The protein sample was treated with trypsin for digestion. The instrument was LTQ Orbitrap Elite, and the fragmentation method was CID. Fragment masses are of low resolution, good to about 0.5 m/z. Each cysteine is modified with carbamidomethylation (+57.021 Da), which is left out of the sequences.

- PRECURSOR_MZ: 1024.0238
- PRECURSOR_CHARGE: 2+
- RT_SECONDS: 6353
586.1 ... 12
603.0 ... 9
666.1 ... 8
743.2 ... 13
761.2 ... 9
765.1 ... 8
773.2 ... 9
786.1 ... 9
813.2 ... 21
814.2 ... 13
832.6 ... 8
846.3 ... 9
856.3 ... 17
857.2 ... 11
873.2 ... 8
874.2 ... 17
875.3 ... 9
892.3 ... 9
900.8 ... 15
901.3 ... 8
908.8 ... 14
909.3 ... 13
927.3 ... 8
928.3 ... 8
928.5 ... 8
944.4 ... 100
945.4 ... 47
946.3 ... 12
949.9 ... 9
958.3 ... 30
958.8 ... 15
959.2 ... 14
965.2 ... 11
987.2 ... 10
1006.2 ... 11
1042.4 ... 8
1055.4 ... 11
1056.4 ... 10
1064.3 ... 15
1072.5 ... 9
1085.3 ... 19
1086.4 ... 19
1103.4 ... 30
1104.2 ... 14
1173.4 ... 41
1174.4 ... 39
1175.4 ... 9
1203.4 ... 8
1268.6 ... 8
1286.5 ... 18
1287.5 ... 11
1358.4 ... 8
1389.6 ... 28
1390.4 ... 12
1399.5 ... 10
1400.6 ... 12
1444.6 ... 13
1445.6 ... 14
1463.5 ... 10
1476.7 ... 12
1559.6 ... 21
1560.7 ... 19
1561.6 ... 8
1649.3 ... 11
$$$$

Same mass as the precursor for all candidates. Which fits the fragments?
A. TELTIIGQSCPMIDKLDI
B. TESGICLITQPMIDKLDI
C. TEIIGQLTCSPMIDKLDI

Result: B, TESGICLITQPMIDKLDI. How many b and y ions does each candidate match? 10 for A, 14 for B and 9 for C.

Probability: 0.99
Ion assignments:
586.1 → y5-NH3
603.0 → y5
743.2 → b7-H2O
761.2 → b7
846.3 → a8
856.3 → b8-H2O
857.2 → b8-H2O+i
874.2 → b8
875.3 → b8+i
901.3 → b16^2
908.8 → y16^2
927.3 → y8-NH3
944.4 → y8
945.4 → y8+i
958.3 → b17^2
1055.4 → y9-NH3
1072.5 → y9
1085.3 → b10-H2O
1086.4 → b10-NH3
1103.4 → b10
1104.2 → b10+i
1173.4 → y10
1268.6 → y11-H2O
1286.5 → y11
1287.5 → y11+i
1444.6 → b13
1445.6 → b13+i
1559.6 → b14 or y13